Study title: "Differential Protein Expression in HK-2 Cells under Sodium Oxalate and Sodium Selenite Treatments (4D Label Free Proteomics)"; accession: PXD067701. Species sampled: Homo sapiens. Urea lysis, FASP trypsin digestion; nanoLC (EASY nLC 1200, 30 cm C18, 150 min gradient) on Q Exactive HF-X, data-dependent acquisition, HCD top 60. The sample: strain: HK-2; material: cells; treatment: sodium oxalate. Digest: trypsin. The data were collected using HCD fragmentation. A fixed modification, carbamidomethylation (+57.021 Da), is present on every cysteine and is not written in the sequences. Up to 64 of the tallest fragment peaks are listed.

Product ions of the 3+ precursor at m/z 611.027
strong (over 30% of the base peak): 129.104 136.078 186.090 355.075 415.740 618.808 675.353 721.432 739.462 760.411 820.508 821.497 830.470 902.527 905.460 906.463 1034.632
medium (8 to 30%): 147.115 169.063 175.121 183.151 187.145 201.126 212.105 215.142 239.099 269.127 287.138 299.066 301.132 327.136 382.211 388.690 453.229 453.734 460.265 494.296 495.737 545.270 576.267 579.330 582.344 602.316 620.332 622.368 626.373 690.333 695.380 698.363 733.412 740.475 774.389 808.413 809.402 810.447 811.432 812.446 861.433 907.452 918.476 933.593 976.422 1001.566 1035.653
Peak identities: y1 +K at 147.12; y5 at 620.33; y6 +L at 733.41; y7 +P at 830.47; y7^2+ at 415.74; b6 at 626.37; b7 +I at 739.46; b8 +Y at 902.53; y1-H2O at 129.10; y5-H2O at 602.32; Y immonium at 136.08
Shortlist:
1) KPLMGVIYVPLTDKEK (high, 90%)
Theoretical neutral mass: 1830.0325 Da
Bond coverage: 7 of 15
Taxon: Homo sapiens
Precursor neutral mass: 1830.059 Da